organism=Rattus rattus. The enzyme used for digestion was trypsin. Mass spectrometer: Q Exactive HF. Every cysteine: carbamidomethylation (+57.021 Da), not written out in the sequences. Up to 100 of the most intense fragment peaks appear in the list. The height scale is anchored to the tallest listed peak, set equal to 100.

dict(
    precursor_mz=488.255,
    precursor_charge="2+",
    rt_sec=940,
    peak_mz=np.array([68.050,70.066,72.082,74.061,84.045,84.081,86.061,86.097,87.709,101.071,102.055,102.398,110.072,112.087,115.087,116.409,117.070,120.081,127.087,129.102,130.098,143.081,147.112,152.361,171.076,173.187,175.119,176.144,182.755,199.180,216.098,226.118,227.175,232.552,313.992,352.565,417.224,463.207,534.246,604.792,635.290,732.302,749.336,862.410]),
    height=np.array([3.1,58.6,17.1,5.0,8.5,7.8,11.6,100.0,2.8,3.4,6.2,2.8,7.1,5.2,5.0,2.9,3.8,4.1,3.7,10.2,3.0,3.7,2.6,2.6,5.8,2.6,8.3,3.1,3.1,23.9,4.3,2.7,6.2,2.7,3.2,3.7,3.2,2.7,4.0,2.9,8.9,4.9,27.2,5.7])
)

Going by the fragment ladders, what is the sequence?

Precursor: m/z 488.255; charge: 2+; neutral mass: 974.495 Da.

From the C-terminus, the y series, with water plus one proton (19.018) as its origin:
y1 175.119: +156.101 = R
y3 463.207: +288.088 = a gap that could be C(+57.02) + Q
y4 534.246: +71.039 = A
y5 635.290: +101.044 = T
y6 749.336: +114.046 = N
Last y ion to whole peptide (MH+): 226.17 = maybe L/I + L/I

These singly charged ions give only part of the sequence: [226.17 Da]NTA[288.088 Da]R.

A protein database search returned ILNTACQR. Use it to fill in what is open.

The gap of 226.17 is IL, calculated 226.168.
The gap of 288.088 is C(+57.02)Q, calculated 288.089.
The whole peptide comes to 974.497 Da, against 974.495 measured.

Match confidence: 99%
Fragment annotation: [(74.061, "T immonium"), (84.045, "Q-NH3 immonium"), (86.097, "L/I immonium"), (101.071, "Q immonium"), (112.087, "R-NH3 immonium"), (175.119, "y1"), (199.180, "a2"), (216.098, "int. NT"), (227.175, "b2"), (463.207, "y3"), (534.246, "y4"), (635.290, "y5"), (732.302, "y6-NH3"), (749.336, "y6")]